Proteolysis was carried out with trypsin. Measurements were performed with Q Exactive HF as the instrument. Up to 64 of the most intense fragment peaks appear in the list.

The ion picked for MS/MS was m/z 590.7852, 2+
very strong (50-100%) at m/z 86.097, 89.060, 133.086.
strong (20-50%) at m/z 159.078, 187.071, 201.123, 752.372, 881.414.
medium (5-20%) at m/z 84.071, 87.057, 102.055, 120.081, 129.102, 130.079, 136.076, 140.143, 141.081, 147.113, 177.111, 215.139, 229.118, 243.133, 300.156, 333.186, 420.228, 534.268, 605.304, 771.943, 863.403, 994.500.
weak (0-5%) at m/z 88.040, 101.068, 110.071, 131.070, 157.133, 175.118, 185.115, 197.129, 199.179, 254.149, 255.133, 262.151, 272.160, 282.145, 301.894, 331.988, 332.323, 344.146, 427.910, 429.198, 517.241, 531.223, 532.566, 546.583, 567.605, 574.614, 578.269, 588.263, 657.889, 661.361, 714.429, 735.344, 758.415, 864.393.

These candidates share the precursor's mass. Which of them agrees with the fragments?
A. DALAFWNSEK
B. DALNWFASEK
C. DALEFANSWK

DALEFANSWK, candidate C. b and y ions with a match: 5 for A, 5 for B and 10 for C.

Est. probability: 99%
Interpreted peaks: y1 = 147.113, y3 = 420.228, y4 = 534.268, y5 = 605.304, y6 = 752.372, y7 = 881.414, y8 = 994.500, b2 = 187.071, b3 = 300.156, b4 = 429.198, y1-H2O = 129.102, y4-NH3 = 517.241, y6-NH3 = 735.344, y7-H2O = 863.403, y7-NH3 = 864.393, b3-H2O = 282.145, a1 = 88.040, a2 = 159.078, a3 = 272.160, internal-LE-CO = 215.139, internal-LE = 243.133, imm(L/I) = 86.097, imm(E) = 102.055, imm(F) = 120.081